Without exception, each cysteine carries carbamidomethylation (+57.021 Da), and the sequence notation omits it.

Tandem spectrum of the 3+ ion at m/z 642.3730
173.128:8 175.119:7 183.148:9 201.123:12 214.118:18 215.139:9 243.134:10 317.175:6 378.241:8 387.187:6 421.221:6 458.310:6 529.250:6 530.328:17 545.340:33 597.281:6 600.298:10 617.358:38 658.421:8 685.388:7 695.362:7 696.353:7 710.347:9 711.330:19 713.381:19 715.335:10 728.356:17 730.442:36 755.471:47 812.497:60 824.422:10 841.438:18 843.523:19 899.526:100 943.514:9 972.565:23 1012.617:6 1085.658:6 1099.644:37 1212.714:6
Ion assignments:
* 173.128 = IS-28 internal
* 175.119 = y1
* 201.123 = IS internal
* 214.118 = b2
* 215.139 = IT internal
* 378.241 = y7(2+)
* 387.187 = ITDG internal
* 458.310 = y4
* 545.340 = y5
* 600.298 = b6
* 658.421 = y6
* 685.388 = a7
* 695.362 = b7-18
* 696.353 = b7-17
* 713.381 = b7
* 755.471 = y7
* 812.497 = y8
* 899.526 = y9
* 1012.617 = y10
* 1099.644 = y11
* 1212.714 = y12
First choice: VNITDGIISLSGPLSILGR - 99%
Mods: none | Precursor mass error: -1.1 ppm | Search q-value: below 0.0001 | Measured neutral mass: 1924.097 Da

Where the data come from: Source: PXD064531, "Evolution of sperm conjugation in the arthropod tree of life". Sample details: organism: Cuerna striata; material: spermatostyles (pooled from several males); extract: SDS-PAGE gel slice, in-gel tryptic digest; fraction: gel slice 4. The proteins had been digested by trypsin. The spectra were recorded on Orbitrap Fusion Lumos.